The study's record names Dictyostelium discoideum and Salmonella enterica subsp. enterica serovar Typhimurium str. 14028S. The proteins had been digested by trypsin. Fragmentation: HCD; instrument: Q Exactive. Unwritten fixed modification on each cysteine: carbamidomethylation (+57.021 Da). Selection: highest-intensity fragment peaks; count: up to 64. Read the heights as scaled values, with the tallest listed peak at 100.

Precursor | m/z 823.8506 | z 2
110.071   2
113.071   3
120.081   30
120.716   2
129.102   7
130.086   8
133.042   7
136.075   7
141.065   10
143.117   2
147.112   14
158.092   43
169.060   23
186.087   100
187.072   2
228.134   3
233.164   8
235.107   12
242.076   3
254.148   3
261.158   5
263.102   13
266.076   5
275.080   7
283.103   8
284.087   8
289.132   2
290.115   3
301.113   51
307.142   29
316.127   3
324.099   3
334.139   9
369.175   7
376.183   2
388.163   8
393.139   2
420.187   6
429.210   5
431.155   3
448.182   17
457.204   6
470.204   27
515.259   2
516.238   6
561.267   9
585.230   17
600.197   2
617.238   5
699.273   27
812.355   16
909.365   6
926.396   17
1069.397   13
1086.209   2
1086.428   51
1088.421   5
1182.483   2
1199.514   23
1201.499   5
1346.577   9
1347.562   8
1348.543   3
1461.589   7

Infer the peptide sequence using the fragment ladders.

The precursor at m/z 823.8506 with charge 2+ has a neutral mass of 1645.687 Da.

y fragments, read from the C-terminus, starting with one water and one proton (19.018):
y1 147.112: +128.094 = K
y2 307.142: +160.030 = C(+57.02)
y3 470.204: +163.062 = Y
y4 585.230: +115.026 = D
y5 699.273: +114.043 = N
y6 812.355: +113.082 = L/I
y7 926.396: +114.041 = N
y8 1086.428: +160.032 = C(+57.02)
y9 1199.514: +113.086 = L/I
y10 1346.577: +147.063 = F
y11 1461.589: +115.012 = D
Taking the last y ion from MH+ leaves 185.10 = a gap that could be G + K

The b-ion series, read from the N-terminus, with a start of 1.007 (one proton):
b2 186.087: +185.080 = a gap that could be A + N, or G + Q
b3 301.113: +115.026 = D
b4 448.182: +147.069 = F
b5 561.267: +113.085 = L/I

Result: [gap 185.080]DFLCNLNDYCK, incomplete where a mass is shown. Each L may be isoleucine.

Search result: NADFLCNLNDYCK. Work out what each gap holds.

Gap 185.080 -> NA (185.080)
Total: 1645.686 Da calculated, 1645.687 Da from the precursor.

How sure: firm, 99%
Peak assignments: imm. F 120.081, y1-H2O 129.102, y1-NH3 130.086, imm. C(cam) 133.042, imm. Y 136.075, y1 147.112, a2 158.092, b2-NH3 169.060, b2 186.087, internal AD 187.072, internal NL 228.134, internal FL-CO 233.164, internal DF-CO 235.107, internal FL 261.158, internal DF 263.102, internal CN 275.080, b3-H2O 283.103, b3-NH3 284.087, y2-H2O 289.132, y2-NH3 290.115, b3 301.113, y2 307.142, internal YC 324.099, internal ADF 334.139, internal DFL 376.183, internal LCN 388.163, internal NDY 393.139, a4 420.187, b4-NH3 431.155, b4 448.182, internal NLND 457.204, y3 470.204, b5 561.267, y4 585.230, y5 699.273, y6 812.355, y7-NH3 909.365, y7 926.396, y8-NH3 1069.397, y8 1086.428, y9-NH3 1182.483, y9 1199.514, y10 1346.577, y11 1461.589